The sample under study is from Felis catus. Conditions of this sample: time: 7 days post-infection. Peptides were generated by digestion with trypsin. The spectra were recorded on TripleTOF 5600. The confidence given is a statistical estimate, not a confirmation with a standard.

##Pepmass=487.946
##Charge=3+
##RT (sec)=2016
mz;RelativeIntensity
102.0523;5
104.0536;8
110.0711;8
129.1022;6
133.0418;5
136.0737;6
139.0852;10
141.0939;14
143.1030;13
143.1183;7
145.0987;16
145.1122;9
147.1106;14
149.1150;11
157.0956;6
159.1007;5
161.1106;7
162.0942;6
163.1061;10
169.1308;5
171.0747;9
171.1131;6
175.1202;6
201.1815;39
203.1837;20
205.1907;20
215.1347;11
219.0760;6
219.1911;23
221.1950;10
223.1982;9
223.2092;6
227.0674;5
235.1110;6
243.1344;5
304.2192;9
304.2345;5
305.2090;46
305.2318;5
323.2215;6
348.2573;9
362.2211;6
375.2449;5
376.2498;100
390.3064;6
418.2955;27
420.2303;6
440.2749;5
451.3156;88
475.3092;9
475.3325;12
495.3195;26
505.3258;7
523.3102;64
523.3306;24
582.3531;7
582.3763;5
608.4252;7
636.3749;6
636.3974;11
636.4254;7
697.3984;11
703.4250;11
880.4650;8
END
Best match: (itraq8)-AFLDEMK(itraq8)
Match confidence: tentative
Next best: (itraq8)-AFLEDMK(itraq8) [doubtful]
More than one peptide fits the precursor and some of the fragments.
Fragment matches, taking the likeliest candidate:
| m/z | ion |
|---|---|
| 104.0536 | Imm-M |
| 305.2090 | cleaved tag |
| 348.2573 | a1+ |
| 376.2498 | b1+ |
| 451.3156 | y1+ |
| 495.3195 | a2+ |
| 523.3102 | b2+ |
| 582.3531 | y2+ |
| 636.3974 | b3+ |
| 880.4650 | b5+ |